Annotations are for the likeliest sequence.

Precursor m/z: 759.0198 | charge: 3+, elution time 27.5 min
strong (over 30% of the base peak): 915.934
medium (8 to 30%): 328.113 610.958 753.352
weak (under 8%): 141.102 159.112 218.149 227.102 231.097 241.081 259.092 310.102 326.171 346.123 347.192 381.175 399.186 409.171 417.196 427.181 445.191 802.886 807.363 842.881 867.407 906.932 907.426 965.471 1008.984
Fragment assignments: {"218.149": "y2", "347.192": "y3", "753.352": "y14(2+)", "802.886": "y15(2+)", "867.407": "y16(2+)", "915.934": "y17(2+)", "965.471": "y18(2+)", "1008.984": "y19(2+)", "259.092": "b2", "346.123": "b3", "445.191": "b4", "907.426": "b17(2+)", "906.932": "y17-18(2+)", "241.081": "b2-18", "328.113": "b3-18", "427.181": "b4-18", "231.097": "a2", "417.196": "a4", "227.102": "int. PE", "326.171": "int. VPE"}
Suggested sequence: EESVPEVGSRPC[Carbamidomethyl]VSTAQDEAK [90%]
Elemental formula: C92H151N27O38S | Error: -2.6 ppm | Intensity explained: 82% | Cleavages seen: 9 of 20 | Precursor neutral mass: 2274.038 Da | Order not fixed by the main ion series: G8-Q17, A20-K21

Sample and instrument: Note that fragmentation was by HCD. Material: synthetic peptides.